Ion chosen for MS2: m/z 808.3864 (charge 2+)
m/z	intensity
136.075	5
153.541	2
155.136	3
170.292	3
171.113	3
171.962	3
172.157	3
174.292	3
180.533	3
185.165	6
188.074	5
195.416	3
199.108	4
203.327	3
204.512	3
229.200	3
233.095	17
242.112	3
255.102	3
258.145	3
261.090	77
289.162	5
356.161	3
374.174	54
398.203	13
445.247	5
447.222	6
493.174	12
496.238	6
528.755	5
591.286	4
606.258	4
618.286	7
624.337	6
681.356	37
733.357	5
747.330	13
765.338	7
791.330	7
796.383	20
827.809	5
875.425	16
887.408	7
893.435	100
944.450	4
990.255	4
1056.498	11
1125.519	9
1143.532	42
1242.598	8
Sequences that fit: {"MELVSYPN(+0.98)GKGYEK": 0.99}
Calculated mass: 1614.7600 Da
Source protein: Glyoxalase/bleomycin resistance protein/dioxygenase (Fjoh_3191, A5FF04)
Neutral mass: 1614.758 Da
Peaks accounted for: 496.238 (y4), 624.337 (y5), 681.356 (y6), 796.383 (y7), 893.435 (y8), 447.222 (y8(2+)), 1056.498 (y9), 528.755 (y9(2+)), 1143.532 (y10), 1242.598 (y11), 261.090 (b2), 374.174 (b3), 258.145 (y2-18), 875.425 (y8-18), 1125.519 (y10-18), 356.161 (b3-18), 233.095 (a2), 398.203 (internal-PN(+0.98)GK), 618.286 (internal-PN(+0.98)GKGY), 136.075 (immonium Y)

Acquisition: This one is from Flavobacterium johnsoniae UW101. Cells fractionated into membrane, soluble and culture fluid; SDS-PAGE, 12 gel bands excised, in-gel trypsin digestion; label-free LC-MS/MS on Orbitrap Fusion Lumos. Sample details: strain: UW101; extract: SDS-PAGE gel bands, trypsin digest. The digesting enzyme was trypsin. Instrument | Orbitrap Fusion Lumos.